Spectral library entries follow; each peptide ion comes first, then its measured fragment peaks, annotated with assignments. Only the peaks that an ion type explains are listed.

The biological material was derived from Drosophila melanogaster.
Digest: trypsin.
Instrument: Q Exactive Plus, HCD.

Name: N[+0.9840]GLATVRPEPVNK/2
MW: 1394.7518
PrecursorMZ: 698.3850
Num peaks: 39
102.055 6 immonium E
129.103 72 y1-H2O
130.087 21 y1-NH3
143.118 7 int(GL-CO)
147.113 51 y1
171.113 9 int(GL)
185.128 12 int(LA)
243.145 8 y2-H2O
244.130 28 y2-NH3
258.145 19 a3
261.156 100 y2
286.140 30 b3
311.172 10 int(PVN)
329.182 15 a4
357.177 18 b4
440.214 10 b5-H2O
457.278 55 y4
458.223 6 b5
518.774 7 b10²⁺
520.299 11 y9²⁺
539.281 7 b6-H2O
555.818 23 y10²⁺
568.306 7 b11²⁺
612.359 13 y11²⁺
640.871 69 y12²⁺
683.372 18 y6
689.383 29 prec-H2O²⁺
689.875 69 prec-NH3²⁺
713.395 22 b7
839.475 16 y7
938.547 13 y8
939.489 70 b9
1022.557 9 y9-NH3
1039.591 32 y9
1093.596 6 y10-NH3
1107.614 19 a11
1110.628 23 y10
1135.612 75 b11
1249.656 34 b12
Chance of being right: 99%

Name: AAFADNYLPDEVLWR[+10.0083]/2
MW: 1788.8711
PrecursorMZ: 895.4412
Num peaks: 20
136.076 14 immonium Y
185.128 10 y1
290.150 16 b3
334.140 8 int(FAD)
361.187 4 b4
371.207 6 y2
454.231 4 y7-NH3²⁺
476.215 7 b5
484.292 8 y3
573.231 15 b6-NH3
712.405 9 y5
736.294 8 b7-NH3
753.320 9 b7
866.400 4 b8
924.483 100 y7
1037.567 39 y8
1200.632 16 y9
1314.673 11 y10
1429.702 15 y11
1500.742 6 y12
Chance of being right: 99%